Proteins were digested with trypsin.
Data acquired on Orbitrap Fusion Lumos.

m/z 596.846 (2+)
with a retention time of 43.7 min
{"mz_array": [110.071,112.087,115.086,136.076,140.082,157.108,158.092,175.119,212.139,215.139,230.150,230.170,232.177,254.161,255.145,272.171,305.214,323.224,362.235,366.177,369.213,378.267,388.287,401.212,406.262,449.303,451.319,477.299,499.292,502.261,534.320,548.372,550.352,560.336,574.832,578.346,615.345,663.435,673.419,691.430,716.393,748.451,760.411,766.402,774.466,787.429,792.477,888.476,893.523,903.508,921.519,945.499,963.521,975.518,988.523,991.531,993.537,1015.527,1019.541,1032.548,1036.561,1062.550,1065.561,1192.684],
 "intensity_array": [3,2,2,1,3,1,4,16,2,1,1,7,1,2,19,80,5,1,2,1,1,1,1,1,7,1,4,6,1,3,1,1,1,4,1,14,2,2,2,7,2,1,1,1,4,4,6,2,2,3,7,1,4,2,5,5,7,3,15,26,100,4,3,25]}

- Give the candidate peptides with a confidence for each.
  (+304.21)-TATITEPR 99%

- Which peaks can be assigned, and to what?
  112.087 -> immonium R-NH3; 157.108 -> y1-H2O; 158.092 -> y1-NH3; 175.119 -> y1; 215.139 -> int(TI); 254.161 -> y2-H2O; 255.145 -> y2-NH3; 272.171 -> y2; 305.214 -> intact tag; 378.267 -> a1; 401.212 -> y3; 406.262 -> b1; 449.303 -> a2; 477.299 -> b2; 502.261 -> y4; 550.352 -> a3; 560.336 -> b3-H2O; 578.346 -> b3; 615.345 -> y5; 663.435 -> a4; 673.419 -> b4-H2O; 691.430 -> b4; 716.393 -> y6; 774.466 -> b5-H2O; 787.429 -> y7; 792.477 -> b5; 893.523 -> a6; 903.508 -> b6-H2O; 921.519 -> b6; 1192.684 -> precursor

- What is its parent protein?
  116 kDa U5 small nuclear ribonucleoprotein component (Eftud2, O08810), residues 561 to 568.

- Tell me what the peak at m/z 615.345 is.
  Ion y5 is the peak at m/z 615.345: the last 5 residues (ITEPR), charge 1+.

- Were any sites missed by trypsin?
  None were missed.

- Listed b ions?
  b1, b2, b3, b4, b5 and b6.